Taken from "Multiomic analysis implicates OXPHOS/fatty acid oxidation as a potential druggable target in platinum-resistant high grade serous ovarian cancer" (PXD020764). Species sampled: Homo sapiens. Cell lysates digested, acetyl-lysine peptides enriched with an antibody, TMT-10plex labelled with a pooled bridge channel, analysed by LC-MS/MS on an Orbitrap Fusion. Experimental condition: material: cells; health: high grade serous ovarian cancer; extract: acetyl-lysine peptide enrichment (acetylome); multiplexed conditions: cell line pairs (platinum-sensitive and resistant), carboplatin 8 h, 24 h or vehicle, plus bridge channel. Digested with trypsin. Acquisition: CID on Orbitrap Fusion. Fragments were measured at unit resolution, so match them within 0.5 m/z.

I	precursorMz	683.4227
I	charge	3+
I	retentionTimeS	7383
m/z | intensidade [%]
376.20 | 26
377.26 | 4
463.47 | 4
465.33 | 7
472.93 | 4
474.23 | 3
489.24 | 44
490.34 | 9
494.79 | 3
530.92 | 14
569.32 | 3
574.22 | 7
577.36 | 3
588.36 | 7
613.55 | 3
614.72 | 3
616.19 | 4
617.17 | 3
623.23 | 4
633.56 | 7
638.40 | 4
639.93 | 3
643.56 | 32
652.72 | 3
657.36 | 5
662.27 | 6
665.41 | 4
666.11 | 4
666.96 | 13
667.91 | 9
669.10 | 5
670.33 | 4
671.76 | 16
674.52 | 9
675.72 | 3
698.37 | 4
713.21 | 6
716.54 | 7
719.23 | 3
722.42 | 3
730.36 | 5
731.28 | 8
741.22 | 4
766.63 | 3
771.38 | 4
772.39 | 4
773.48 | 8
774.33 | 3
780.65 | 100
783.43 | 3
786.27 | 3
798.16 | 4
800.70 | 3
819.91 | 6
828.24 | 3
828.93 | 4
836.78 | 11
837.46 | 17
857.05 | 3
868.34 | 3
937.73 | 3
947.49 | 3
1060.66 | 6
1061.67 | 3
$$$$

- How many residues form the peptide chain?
  14 residues long.

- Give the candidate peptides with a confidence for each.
  (+229.16)-TVLK(+42.01)SFLSQGQVLK(+229.16) (high)

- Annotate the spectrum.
  y1: 376.20
y2: 489.24
y3: 588.36
y4: 716.54
y5: 773.48
b6: 947.49
b7: 1060.66
b7^2+: 530.92
b10^2+: 666.96
b12^2+: 780.65
b13^2+: 837.46
y1 M+1: 377.26
y2 M+1: 490.34
y5 M+1: 774.33
b7 M+1: 1061.67

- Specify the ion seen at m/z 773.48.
  m/z 773.48 is y5: the last 5 residues (GQVLK), charge 1+.